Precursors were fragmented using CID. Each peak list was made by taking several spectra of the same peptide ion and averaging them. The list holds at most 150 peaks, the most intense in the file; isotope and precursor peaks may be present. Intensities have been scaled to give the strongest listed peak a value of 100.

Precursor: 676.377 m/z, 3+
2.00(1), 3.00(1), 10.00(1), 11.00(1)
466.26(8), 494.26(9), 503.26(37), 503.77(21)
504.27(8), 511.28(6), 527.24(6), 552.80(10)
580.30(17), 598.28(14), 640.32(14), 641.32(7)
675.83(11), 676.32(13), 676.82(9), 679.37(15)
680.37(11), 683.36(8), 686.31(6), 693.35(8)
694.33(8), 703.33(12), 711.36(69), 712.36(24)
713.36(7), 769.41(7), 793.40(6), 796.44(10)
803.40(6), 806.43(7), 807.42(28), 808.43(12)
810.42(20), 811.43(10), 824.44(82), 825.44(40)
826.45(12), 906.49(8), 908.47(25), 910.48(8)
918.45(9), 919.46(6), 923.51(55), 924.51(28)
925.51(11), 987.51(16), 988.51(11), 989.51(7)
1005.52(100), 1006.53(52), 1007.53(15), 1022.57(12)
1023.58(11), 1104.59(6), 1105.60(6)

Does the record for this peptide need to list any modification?
No, none.

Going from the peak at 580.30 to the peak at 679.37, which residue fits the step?
The interval measures 99.07 and matches valine (V), residue mass 99.07.

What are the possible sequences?
1) LPSVNEAIVVPTQVNYVGK [99%]

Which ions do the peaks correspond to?
466.26 -> y4 | 503.26 -> y9^2 | 503.77 -> y9^2 iso1 | 504.27 -> y9^2 iso2 | 511.28 -> b5 | 527.24 -> internal PSVNE | 552.80 -> y10^2 | 580.30 -> y5 | 598.28 -> internal PSVNEA | 640.32 -> b6 | 641.32 -> b6 iso1 | 679.37 -> y6 | 680.37 -> y6 iso1 | 683.36 -> a7 | 693.35 -> b7-H2O | 694.33 -> b7-NH3 | 703.33 -> internal PTQVNY | 711.36 -> b7 | 712.36 -> b7 iso1 | 713.36 -> b7 iso2 | 796.44 -> a8 | 806.43 -> b8-H2O | 807.42 -> y7 | 808.43 -> y7 iso1 | 824.44 -> b8 | 825.44 -> b8 iso1 | 826.45 -> b8 iso2 | 908.47 -> y8 | 923.51 -> b9 | 924.51 -> b9 iso1 | 925.51 -> b9 iso2 | 987.51 -> y9-H2O | 988.51 -> y9-H2O iso1 | 989.51 -> y9-H2O iso2 | 1005.52 -> y9 | 1006.53 -> y9 iso1 | 1007.53 -> y9 iso2 | 1022.57 -> b10 | 1023.58 -> b10 iso1 | 1104.59 -> y10 | 1105.60 -> y10 iso1

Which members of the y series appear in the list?
y4, y5, y6, y7, y8, y9 and y10.

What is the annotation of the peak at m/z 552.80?
m/z 552.80 is y10^2: the last 10 residues (VPTQVNYVGK), charge 2+.